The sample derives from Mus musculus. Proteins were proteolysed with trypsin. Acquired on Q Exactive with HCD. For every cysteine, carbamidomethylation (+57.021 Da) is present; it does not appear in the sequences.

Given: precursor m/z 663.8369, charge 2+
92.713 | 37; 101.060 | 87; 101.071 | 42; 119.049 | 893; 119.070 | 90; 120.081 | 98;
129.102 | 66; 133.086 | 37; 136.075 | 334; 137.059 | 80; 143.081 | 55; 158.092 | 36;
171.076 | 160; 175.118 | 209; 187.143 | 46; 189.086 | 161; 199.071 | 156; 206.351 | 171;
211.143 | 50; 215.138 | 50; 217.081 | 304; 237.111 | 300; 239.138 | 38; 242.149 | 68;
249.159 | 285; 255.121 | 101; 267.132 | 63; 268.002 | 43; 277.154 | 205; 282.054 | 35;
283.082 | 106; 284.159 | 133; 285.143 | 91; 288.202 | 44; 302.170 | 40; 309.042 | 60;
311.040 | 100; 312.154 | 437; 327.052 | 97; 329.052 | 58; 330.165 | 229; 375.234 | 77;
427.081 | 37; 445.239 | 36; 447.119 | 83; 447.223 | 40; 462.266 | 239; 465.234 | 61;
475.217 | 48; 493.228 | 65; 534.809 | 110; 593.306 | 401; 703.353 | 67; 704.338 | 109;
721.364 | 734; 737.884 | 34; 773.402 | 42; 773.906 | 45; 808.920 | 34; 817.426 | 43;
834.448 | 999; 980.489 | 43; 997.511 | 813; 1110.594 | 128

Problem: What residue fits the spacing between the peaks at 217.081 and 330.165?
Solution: Gap: 113.084 | Match: leucine or isoleucine (L/I) | Residue mass: 113.084

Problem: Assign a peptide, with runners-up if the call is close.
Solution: N(+0.98)TLYLQMSSLR [0.99]

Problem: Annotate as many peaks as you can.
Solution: imm. Q = 101.071, imm. Y = 136.075, y1-NH3 = 158.092, y1 = 175.118, internal TL-CO = 187.143, a2 = 189.086, b2-H2O = 199.071, internal TL = 215.138, b2 = 217.081, internal LQ = 242.149, internal LY-CO = 249.159, internal LY = 277.154, y2 = 288.202, a3 = 302.170, b3-H2O = 312.154, b3 = 330.165, y3 = 375.234, y4-NH3 = 445.239, y4 = 462.266, a4 = 465.234, b4-H2O = 475.217, b4 = 493.228, y5 = 593.306, y6-H2O = 703.353, y6-NH3 = 704.338, y6 = 721.364, y7-NH3 = 817.426, y7 = 834.448, y8-NH3 = 980.489, y8 = 997.511, y9 = 1110.594